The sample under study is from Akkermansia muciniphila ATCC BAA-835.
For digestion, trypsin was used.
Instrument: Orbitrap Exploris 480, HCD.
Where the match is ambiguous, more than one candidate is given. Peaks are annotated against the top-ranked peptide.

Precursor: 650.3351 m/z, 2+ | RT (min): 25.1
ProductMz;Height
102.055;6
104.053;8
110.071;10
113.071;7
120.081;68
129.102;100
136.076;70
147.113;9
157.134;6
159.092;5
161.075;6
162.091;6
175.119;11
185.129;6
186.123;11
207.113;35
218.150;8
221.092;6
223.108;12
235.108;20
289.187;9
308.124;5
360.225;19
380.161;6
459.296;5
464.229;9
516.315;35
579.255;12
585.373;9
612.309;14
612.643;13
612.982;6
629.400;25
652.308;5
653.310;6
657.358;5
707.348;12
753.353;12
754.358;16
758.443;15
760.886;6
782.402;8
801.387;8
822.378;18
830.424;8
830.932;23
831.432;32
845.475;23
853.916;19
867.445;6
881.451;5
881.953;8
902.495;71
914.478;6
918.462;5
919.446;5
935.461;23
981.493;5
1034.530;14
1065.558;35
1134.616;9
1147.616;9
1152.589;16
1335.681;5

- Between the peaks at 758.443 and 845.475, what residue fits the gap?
  Delta = 87.032; match: serine (S) (residue mass 87.032).

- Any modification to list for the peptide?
  None.

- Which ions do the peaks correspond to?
  147.113 y1
218.150 y2
289.187 y3
360.225 y4
459.296 y5
516.315 y6
629.400 y7
758.443 y8
845.475 y9
902.495 y10
1065.558 y11
1152.589 y12
235.108 b2
129.102 y1-18
380.161 b3-18
207.113 a2
221.092 int YG
308.124 int SYG
102.055 E immonium
120.081 F immonium
136.076 Y immonium

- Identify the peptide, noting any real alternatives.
  1. FSYGSEIGVAAAK - almost certain

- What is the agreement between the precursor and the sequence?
  Computed m/z 650.3326, giving +3.8 ppm error.

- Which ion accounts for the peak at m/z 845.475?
  Ion y9 is the peak at m/z 845.475: the last 9 residues (SEIGVAAAK), charge 1+.

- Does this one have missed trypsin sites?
  There are none.

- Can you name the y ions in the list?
  y1, y2, y3, y4, y5, y6, y7, y8, y9, y10, y11 and y12.